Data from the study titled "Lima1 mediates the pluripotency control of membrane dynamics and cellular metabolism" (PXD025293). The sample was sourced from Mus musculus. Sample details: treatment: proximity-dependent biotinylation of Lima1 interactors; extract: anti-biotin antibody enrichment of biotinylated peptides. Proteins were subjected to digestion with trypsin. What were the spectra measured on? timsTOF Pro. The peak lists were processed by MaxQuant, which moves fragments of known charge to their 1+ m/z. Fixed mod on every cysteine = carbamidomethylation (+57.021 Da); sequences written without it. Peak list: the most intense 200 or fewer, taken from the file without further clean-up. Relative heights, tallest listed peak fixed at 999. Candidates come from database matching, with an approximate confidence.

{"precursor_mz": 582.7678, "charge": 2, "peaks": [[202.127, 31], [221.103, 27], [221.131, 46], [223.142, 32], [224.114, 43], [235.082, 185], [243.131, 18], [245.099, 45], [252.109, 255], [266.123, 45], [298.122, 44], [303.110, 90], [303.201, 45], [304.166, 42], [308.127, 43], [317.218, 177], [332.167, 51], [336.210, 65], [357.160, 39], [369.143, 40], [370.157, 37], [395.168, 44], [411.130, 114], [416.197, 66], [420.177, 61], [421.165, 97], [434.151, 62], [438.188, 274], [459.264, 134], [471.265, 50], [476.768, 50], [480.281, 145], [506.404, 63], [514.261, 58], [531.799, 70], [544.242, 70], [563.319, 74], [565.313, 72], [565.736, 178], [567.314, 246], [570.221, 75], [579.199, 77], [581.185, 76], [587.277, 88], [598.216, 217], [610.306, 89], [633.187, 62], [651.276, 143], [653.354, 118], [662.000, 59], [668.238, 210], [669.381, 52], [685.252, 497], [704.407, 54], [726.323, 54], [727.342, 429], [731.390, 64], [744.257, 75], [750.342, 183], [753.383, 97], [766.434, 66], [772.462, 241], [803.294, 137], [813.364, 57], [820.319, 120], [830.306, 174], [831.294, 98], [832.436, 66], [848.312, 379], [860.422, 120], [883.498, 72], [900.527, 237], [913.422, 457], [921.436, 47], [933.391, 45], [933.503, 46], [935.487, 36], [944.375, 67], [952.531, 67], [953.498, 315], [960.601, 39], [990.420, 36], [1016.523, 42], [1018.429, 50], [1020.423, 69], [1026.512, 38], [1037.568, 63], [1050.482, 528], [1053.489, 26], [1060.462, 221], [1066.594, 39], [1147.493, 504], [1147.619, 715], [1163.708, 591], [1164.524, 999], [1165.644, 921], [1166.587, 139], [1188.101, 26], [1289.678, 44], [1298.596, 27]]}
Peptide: NHWCSYLGK (prob. 0.99)
Molecular formula: C52H73N15O14S | Calculated monoisotopic mass: 1163.5182 Da | Precursor error: +2.4 ppm | Matched intensity: 41% | Backbone bonds with an ion: 6 of 8 | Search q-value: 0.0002 | Protein's organism: Mus musculus | Residues whose order the peaks leave open: L7-K9
Identified fragments: a2 = 224.11, b2-17 = 235.08, b2 = 252.11, y3 = 317.22, CSY internal = 411.13, b3-18 = 420.18, b3-17 = 421.17, WCS internal = 434.15, b3 = 438.19, y4 = 480.28, y5 = 567.31, a4 = 570.22, b4 = 598.22, b5 = 685.25, y6 = 727.34, a6 = 820.32, b6-18 = 830.31, b6-17 = 831.29, b6 = 848.31, y7 = 913.42, b7-17 = 944.38, y8 = 1050.48, parent = 1164.52